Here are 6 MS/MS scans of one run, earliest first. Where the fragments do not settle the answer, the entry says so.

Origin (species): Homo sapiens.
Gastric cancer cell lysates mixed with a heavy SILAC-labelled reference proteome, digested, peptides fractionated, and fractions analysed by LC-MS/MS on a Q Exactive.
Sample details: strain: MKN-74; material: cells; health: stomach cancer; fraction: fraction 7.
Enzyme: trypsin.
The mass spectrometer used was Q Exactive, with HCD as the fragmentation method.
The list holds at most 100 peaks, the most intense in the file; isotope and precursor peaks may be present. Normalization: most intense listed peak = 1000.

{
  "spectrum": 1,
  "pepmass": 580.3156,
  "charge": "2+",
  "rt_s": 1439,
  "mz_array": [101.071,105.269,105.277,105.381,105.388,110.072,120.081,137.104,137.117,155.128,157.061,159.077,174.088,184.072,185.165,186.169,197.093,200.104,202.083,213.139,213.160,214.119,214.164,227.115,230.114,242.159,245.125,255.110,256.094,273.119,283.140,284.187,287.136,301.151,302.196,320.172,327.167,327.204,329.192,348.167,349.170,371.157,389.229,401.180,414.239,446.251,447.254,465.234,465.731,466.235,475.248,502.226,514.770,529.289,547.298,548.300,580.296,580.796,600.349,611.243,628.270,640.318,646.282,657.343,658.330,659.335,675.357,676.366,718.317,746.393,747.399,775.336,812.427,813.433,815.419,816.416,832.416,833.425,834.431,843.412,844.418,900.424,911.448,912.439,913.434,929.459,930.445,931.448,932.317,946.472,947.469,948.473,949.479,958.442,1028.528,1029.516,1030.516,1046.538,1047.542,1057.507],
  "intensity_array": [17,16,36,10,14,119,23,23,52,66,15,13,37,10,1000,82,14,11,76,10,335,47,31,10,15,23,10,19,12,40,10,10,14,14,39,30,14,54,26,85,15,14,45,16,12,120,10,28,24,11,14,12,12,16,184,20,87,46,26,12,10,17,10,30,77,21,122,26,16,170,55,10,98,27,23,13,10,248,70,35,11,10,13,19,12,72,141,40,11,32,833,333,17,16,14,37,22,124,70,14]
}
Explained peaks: 155.13 = y1; 302.20 = y2; 389.23 = y3; 446.25 = y4; 547.30 = y5; 675.36 = y6; 746.39 = y7; 833.43 = y8; 947.47 = y9; 1046.54 = y10; 213.16 = b2; 327.20 = b3; 414.24 = b4; 137.12 = y1-H2O; 284.19 = y2-H2O; 529.29 = y5-H2O; 657.34 = y6-H2O; 658.33 = y6-NH3; 815.42 = y8-H2O; 929.46 = y9-H2O; 930.45 = y9-NH3; 465.23 = y9-H2O++; 1028.53 = y10-H2O; 1029.52 = y10-NH3; 514.77 = y10-H2O++; 185.17 = a2; 159.08 = int. SA; 174.09 = int. NS-CO; 184.07 = int. NS-H2O; 200.10 = int. AQ; 202.08 = int. NS; 214.12 = int. VN; 230.11 = int. QT; 255.11 = int. NSA-H2O; 273.12 = int. NSA; 283.14 = int. VNS-H2O; 287.14 = int. SAQ; 301.15 = int. VNS; 401.18 = int. NSAQ; 101.07 = imm(Q); 120.08 = imm(F); 186.17 = a2 13C; 214.16 = b2 13C; 447.25 = y4 13C; 465.73 = y9-H2O++ 13C; 466.24 = y9-H2O++ 13C2; 548.30 = y5 13C; 659.34 = y6-NH3 13C; 676.37 = y6 13C; 747.40 = y7 13C; 816.42 = y8-H2O 13C; 834.43 = y8 13C; 931.45 = y9-NH3 13C; 948.47 = y9 13C; 949.48 = y9 13C2; 1030.52 = y10-NH3 13C; 1047.54 = y10 13C
Possible sequences: {"IVNSAQTGSFK[+8.0142]": "very high"}
Formula: C44[13C]6H82N12[15N]2O17
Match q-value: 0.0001

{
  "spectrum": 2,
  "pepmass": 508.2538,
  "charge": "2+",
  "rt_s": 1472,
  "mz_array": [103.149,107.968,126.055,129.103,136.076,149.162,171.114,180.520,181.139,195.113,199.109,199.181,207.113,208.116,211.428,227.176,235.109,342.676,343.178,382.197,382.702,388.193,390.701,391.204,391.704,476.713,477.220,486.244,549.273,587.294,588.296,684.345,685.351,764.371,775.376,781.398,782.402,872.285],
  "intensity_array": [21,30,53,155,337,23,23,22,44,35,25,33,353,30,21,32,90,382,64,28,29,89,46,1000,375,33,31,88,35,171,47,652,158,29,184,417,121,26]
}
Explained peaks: 181.14 = y1; 486.24 = y4; 587.29 = y5; 684.35 = y6; 342.68 = y6++; 781.40 = y7; 391.20 = y7++; 235.11 = b2; 764.37 = y7-NH3; 382.20 = y7-H2O++; 207.11 = a2; 171.11 = int. PT-CO; 195.11 = int. PP; 199.11 = int. PT; 136.08 = imm(Y); 208.12 = a2 13C; 343.18 = y6++ 13C; 391.70 = y7++ 13C; 588.30 = y5 13C; 685.35 = y6 13C; 782.40 = y7 13C
Possible sequences: {"AYPPTSMSR[+6.0201]": "very high"}
Formula: C37[13C]6H68N12O14S
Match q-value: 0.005

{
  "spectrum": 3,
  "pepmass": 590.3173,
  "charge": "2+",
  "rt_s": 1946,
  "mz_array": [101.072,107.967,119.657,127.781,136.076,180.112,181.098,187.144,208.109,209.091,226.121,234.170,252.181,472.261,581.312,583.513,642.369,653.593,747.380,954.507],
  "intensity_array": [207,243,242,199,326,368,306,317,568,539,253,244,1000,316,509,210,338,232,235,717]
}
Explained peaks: 252.18 = y2; 472.26 = y4; 642.37 = y6; 954.51 = y9; 226.12 = b2; 234.17 = y2-H2O; 208.11 = b2-H2O; 209.09 = b2-NH3; 747.38 = b8-H2O; 101.07 = a1; 581.31 = parent-H2O++; 136.08 = imm(Y)
Possible sequences: {"QPPSQGLGYPK[+8.0142]": "moderate"}

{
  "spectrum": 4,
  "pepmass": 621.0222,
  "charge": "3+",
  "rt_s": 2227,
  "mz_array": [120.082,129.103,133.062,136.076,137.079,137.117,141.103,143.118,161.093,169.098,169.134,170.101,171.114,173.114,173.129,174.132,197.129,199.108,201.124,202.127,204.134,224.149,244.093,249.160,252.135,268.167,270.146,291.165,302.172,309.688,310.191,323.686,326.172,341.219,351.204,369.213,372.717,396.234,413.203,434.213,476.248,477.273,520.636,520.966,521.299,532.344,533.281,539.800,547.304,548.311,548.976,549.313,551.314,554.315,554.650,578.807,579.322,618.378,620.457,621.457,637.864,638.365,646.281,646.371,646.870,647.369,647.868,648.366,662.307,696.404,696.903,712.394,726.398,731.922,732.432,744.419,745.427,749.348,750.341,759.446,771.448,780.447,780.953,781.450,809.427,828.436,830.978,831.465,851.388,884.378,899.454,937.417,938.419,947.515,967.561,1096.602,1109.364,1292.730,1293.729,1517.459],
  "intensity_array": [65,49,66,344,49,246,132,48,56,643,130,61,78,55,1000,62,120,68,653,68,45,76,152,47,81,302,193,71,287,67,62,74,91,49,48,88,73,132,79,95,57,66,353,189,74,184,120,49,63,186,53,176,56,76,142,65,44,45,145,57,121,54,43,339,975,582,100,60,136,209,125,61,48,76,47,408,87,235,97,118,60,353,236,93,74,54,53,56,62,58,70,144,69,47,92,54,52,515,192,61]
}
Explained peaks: 396.23 = y4; 532.34 = y5; 744.42 = y7; 372.72 = y7++; 967.56 = y9; 1096.60 = y10; 1292.73 = y12; 646.87 = y12++; 696.40 = y13++; 731.92 = y14++; 780.45 = y15++; 520.64 = y15+++; 830.98 = y16++; 554.32 = y16+++; 201.12 = b2; 302.17 = b3; 137.12 = y1-H2O; 539.80 = y10-H2O++; 637.86 = y12-H2O++; 771.45 = y15-H2O++; 173.13 = a2; 141.10 = int. PA-CO; 143.12 = int. AV-CO; 169.10 = int. PA; 169.13 = int. VP-CO; 171.11 = int. AV; 197.13 = int. VP; 199.11 = int. TP; 224.15 = int. SK[+8.0142]; 252.14 = int. TPA-H2O; 268.17 = int. PAV; 270.15 = int. TPA; 326.17 = int. PVE; 369.21 = int. TPAV; 413.20 = int. PVES; 533.28 = int. PDK[+8.0142]PS; 549.31 = int. PVESK[+8.0142]; 646.37 = int. PVESK[+8.0142]P; 170.10 = int. PA 13C; 174.13 = a2 13C; 202.13 = b2 13C; 520.97 = y15+++ 13C; 521.30 = y15+++ 13C2; 554.65 = y16+++ 13C; 638.37 = y12-H2O++ 13C; 647.37 = y12++ 13C; 647.87 = y12++ 13C2; 648.37 = y12++ 13C3; 696.90 = y13++ 13C; 745.43 = y7 13C; 780.95 = y15++ 13C; 781.45 = y15++ 13C2; 1293.73 = y12 13C
Possible sequences: {"SLTPAVPVESK[+8.0142]PDK[+8.0142]PSGK[+8.0142]": "very high"}
Formula: C63[13C]18H137N15[15N]6O27
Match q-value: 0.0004

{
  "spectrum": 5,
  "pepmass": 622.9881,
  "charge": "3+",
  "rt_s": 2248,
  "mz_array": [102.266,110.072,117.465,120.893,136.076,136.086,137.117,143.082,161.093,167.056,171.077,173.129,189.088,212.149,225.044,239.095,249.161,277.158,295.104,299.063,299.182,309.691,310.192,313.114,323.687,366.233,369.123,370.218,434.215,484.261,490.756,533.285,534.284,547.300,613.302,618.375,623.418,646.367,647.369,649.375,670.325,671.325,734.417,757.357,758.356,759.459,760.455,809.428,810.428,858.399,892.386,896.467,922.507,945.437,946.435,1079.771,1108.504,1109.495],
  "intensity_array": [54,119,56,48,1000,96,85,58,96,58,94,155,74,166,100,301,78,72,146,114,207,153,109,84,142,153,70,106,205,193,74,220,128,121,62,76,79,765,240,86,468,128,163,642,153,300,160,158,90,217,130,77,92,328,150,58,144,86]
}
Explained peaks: 212.15 = y2; 299.18 = y3; 370.22 = y4; 484.26 = y5; 613.30 = y6; 670.33 = y7; 757.36 = y8; 858.40 = y9; 945.44 = y10; 1108.50 = y11; 547.30 = b5; 646.37 = b6; 323.69 = b6++; 759.46 = b7; 922.51 = b8; 137.12 = y1-H2O; 618.38 = a6; 161.09 = int. ST-CO; 171.08 = int. ST-H2O; 189.09 = int. ST; 434.22 = int. PAHQ; 533.29 = int. PAHQV; 110.07 = imm(H); 136.08 = imm(Y); 534.28 = int. PAHQV 13C; 647.37 = b6 13C; 671.33 = y7 13C; 758.36 = y8 13C; 946.44 = y10 13C
Possible sequences: {"IPAHQVLYSTSGENASGK[+8.0142]": "very high"}
Formula: C74[13C]6H127N21[15N]2O28
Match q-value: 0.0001

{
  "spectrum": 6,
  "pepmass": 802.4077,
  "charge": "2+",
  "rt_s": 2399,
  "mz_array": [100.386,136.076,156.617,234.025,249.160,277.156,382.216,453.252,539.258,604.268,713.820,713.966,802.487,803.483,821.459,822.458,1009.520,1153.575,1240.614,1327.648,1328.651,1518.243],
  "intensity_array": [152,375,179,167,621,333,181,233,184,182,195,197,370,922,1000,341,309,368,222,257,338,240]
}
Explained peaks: 382.22 = y4; 453.25 = y5; 821.46 = y9; 1009.52 = y11; 1153.58 = y13; 1240.61 = y14; 1327.65 = y15; 277.16 = b2; 249.16 = a2; 136.08 = imm(Y); 822.46 = y9 13C; 1328.65 = y15 13C
Possible sequences: {"LYSSGSSTPTGLAGGSR[+6.0201]": "high"}
Formula: C60[13C]6H108N20O26
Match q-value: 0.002